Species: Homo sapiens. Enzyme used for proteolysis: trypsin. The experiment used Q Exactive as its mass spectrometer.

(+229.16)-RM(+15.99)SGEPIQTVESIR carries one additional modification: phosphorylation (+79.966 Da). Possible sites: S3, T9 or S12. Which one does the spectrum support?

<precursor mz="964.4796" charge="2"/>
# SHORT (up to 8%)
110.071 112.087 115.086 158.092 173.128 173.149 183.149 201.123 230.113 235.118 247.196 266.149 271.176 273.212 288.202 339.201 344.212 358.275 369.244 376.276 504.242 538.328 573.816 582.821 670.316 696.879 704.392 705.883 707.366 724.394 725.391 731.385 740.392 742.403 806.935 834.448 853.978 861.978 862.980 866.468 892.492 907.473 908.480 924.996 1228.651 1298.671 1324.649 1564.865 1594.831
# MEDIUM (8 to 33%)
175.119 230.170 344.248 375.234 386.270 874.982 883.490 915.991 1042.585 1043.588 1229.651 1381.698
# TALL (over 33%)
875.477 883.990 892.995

Modification site S3, peptide (+229.16)-RM(+15.99)S(+79.97)GEPIQTVESIR. It is S3, and not T9, that fits y(6) at 704.392, y(9) at 1042.585 and y(11) at 1228.651. A fit to y(3) at 375.234, y(9) at 1042.585 and y(11) at 1228.651 is obtained with S3 and not with S12.

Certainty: 99%
Ion assignments: {"y(1)": 175.119, "y(2)": 288.202, "y(3)": 375.234, "y(6)": 704.392, "y(9)": 1042.585, "y(11)": 1228.651, "b(1)": 386.270, "y(1)-NH3": 158.092, "y(2)-NH3": 271.176, "a(1)": 358.275, "imm. R-NH3": 112.087, "intact tag": 230.170}